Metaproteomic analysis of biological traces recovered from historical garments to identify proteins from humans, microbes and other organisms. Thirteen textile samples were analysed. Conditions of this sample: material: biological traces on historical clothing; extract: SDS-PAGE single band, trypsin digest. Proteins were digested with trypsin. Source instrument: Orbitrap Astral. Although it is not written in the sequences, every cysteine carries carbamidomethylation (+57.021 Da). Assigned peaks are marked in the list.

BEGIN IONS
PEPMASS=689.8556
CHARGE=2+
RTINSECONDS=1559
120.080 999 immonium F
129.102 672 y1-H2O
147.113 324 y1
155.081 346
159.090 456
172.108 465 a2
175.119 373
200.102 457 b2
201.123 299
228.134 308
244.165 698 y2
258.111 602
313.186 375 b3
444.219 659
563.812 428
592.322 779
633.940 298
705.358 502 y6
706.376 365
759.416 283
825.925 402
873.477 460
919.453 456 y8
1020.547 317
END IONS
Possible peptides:
1. QALFDVSM[+15.9949]NIPK (prob. 99%)
PTMs: oxidation on M8 | Formula: C61H99N15O19S | Theoretical neutral mass: 1377.6962 Da | Mass error: +0.3 ppm | Explained intensity: 44% | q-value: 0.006 | Stretches of unproven order: Q1-A2, D5-V6, S7-I10